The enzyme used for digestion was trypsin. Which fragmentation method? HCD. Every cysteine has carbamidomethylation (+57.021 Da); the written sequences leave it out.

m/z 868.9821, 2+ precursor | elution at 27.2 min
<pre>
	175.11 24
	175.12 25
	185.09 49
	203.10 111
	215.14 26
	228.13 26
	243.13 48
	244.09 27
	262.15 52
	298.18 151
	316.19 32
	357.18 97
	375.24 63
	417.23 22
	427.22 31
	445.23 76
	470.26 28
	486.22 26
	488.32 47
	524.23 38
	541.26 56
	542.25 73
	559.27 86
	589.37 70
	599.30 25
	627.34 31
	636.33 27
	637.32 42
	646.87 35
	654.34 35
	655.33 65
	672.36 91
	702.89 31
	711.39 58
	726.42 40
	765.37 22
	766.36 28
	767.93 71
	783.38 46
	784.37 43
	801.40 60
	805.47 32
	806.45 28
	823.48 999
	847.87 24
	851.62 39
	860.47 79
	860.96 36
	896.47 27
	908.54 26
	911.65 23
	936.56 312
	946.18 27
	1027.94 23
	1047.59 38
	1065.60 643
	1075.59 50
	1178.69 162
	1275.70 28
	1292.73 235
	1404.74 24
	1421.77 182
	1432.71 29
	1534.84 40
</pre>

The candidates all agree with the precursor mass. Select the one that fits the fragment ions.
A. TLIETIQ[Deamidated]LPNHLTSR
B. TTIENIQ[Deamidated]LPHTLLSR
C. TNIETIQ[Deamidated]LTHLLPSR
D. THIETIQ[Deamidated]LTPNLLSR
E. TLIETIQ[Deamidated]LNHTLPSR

Answer: B, TTIENIQ[Deamidated]LPHTLLSR.

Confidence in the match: 99%
Peak identities:
823.48 → y7
1065.60 → y9
936.56 → y8
1292.73 → y11
1421.77 → y12
1178.69 → y10
298.18 → b3-H2O
203.10 → b2
357.18 → int. IEN
672.36 → b6
559.27 → b5
860.47 → prec-NH3(2+)
445.23 → b4
542.25 → b5-NH3
767.93 → y13(2+)
589.37 → y5
655.33 → b6-NH3
375.24 → y3
801.40 → b7
711.39 → y12(2+)
541.26 → b5-H2O
262.15 → y2
185.09 → b2-H2O
243.13 → int. IE
488.32 → y4
783.38 → b7-H2O
784.37 → b7-NH3
726.42 → y6
1534.84 → y13
1047.59 → y9-H2O
654.34 → b6-H2O
646.87 → y11(2+)
316.19 → b3
805.47 → y7-H2O
427.22 → b4-H2O
470.26 → int. IENI
1275.70 → y11-NH3
806.45 → y7-NH3
244.09 → int. EN
896.47 → b8-H2O
486.22 → int. ENIQ[Deamidated]
215.14 → int. TI
228.13 → int. NI
175.12 → y1
1404.74 → y12-NH3
175.11 → a2
417.23 → a4